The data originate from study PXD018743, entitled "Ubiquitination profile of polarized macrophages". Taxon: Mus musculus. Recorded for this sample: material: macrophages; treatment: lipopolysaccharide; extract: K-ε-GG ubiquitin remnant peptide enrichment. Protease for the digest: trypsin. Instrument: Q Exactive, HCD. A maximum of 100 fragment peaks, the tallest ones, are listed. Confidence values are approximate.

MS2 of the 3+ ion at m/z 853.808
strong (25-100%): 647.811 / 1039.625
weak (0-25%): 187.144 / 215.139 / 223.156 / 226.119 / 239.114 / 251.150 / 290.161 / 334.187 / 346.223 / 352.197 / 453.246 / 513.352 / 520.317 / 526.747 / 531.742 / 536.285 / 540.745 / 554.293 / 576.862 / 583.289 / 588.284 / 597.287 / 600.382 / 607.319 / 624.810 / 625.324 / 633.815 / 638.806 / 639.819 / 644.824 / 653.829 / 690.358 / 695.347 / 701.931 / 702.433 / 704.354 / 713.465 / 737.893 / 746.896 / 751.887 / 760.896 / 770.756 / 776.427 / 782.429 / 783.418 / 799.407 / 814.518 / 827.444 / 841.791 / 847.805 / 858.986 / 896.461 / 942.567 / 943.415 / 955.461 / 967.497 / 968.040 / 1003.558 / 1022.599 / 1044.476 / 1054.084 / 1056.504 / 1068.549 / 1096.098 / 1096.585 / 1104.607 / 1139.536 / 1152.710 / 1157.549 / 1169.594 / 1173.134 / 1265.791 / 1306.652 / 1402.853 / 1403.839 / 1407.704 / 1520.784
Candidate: TLHTTASNW(diox)LHLIPQTLSPLKR
Estimated probability: 85%
Modifications: dioxidation on W9
Chemical formula: C115H187N33O33
Theoretical neutral mass: 2558.3969 Da
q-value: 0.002
Taxon: Mus musculus
Order not shown by the fragments: T1-L2, S7-W9, P19-R22
Labelled peaks: a2 at 187.14; b2 at 215.14; internal LH-CO at 223.16; internal PQ at 226.12; internal HT at 239.11; internal LH at 251.15; b3-H2O at 334.19; b3 at 352.20; b4 at 453.25; y4 at 513.35; y9²⁺ at 520.32; b5-H2O at 536.29; b5 at 554.29; y10²⁺ at 576.86; y5 at 600.38; b6-H2O at 607.32; b6 at 625.32; b11-H2O²⁺ at 638.81; b11²⁺ at 647.81; b12-H2O²⁺ at 695.35; y12²⁺ at 701.93; y12²⁺ iso1 at 702.43; b12²⁺ at 704.35; y6 at 713.47; b13-H2O²⁺ at 751.89; b13²⁺ at 760.90; y20³⁺ at 782.43; y7 at 814.52; parent-H2O³⁺ at 847.81; y14-NH3²⁺ at 858.99; y8 at 942.57; y16²⁺ at 968.04; y17²⁺ at 1003.56; y9-NH3 at 1022.60; y9 at 1039.63; b9 at 1044.48; y18²⁺ at 1054.08; y19-NH3²⁺ at 1096.10; y19²⁺ at 1104.61; b10-H2O at 1139.54; y10 at 1152.71; b10 at 1157.55; y20²⁺ at 1173.13; y11 at 1265.79; y12 at 1402.85; b12 at 1407.70; b13 at 1520.78